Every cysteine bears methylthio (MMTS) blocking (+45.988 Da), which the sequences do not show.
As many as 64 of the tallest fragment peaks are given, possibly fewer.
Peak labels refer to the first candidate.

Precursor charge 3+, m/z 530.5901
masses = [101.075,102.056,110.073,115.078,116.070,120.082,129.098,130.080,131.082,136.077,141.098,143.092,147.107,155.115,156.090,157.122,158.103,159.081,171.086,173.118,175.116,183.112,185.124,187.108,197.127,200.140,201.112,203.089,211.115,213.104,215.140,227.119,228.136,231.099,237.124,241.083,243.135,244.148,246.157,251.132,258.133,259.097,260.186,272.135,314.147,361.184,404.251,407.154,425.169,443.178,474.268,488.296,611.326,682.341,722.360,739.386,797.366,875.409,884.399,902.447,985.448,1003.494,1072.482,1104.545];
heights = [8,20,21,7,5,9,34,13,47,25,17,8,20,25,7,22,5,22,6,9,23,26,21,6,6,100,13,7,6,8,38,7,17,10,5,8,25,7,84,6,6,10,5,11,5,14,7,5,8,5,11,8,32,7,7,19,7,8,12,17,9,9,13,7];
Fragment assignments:
246.16,y2
361.18,y3
474.27,y4
611.33,y5
739.39,y6
902.45,y7
1003.49,y8
1104.55,y9
228.14,b2
722.36,y6-NH3
200.14,a2
102.06,E immonium
110.07,H immonium
136.08,Y immonium
Ranking:
1) NIEETTYQHIDAR - near certain
Formula: C67H104N20O25; Calculated mass: 1588.7481 Da; Precursor error: +0.2 ppm; Share of listed intensity explained: 38%; Cleavages seen: 9 of 12; Precursor neutral mass: 1588.748 Da
Another precursor seems to contribute: SAIELSTSDYDKEK (3+), giving y3 404.25, y5 682.34, y6 797.37, y7 884.40, y8 985.45, y9 1072.48

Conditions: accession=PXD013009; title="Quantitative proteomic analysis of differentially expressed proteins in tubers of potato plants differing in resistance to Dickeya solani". Species: Solanum tuberosum. Sample details: material: tuber tissue. Enzyme used for proteolysis: trypsin. These spectra were measured on Q Exactive.